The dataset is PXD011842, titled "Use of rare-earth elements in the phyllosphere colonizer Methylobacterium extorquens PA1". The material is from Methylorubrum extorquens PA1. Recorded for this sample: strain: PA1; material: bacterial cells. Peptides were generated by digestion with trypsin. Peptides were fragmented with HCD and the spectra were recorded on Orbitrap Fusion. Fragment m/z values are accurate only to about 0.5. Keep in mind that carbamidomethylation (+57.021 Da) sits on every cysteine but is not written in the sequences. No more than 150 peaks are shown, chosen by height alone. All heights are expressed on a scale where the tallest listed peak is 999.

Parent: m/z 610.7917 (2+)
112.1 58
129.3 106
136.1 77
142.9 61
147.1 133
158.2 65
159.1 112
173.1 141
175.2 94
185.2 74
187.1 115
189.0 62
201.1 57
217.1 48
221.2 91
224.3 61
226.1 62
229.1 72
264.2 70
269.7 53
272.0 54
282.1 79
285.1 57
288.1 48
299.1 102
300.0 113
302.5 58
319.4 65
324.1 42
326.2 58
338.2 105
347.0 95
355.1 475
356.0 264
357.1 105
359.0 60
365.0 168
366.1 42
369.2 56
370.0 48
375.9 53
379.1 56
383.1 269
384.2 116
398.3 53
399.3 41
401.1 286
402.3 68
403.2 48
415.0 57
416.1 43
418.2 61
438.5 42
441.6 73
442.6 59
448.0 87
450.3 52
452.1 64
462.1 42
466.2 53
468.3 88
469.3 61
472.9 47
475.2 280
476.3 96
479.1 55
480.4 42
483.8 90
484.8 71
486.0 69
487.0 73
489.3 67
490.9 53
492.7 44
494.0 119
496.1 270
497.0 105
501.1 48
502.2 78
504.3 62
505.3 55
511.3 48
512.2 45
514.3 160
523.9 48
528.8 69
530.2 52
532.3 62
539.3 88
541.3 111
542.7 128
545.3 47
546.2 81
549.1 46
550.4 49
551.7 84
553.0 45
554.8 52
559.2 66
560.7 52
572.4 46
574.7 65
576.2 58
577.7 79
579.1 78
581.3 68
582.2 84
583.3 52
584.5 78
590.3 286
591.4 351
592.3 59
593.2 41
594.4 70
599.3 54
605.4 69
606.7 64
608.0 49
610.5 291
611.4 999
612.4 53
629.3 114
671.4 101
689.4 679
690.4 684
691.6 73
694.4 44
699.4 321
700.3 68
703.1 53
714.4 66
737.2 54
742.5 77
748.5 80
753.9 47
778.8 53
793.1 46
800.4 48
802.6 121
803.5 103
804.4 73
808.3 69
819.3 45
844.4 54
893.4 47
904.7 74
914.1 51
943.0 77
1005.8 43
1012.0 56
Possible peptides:
  ESTTIVDGAGDR - 99%
Formula: C48H81N15O22
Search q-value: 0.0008
Measured neutral mass: 1219.569 Da
Order taken from the database: E1-S2, G10-D11
Annotated peaks:
175.2	y1+
347.0	y3+
418.2	y4+
475.2	y5+
590.3	y6+
689.4	y7+
802.6	y8+
217.1	b2+
532.3	b5+
300.0	b3-H2O+
401.1	b4-H2O+
514.3	b5-H2O+
189.0	a2+
504.3	a5+
402.3	b4-H2O+ iso1
476.3	y5+ iso1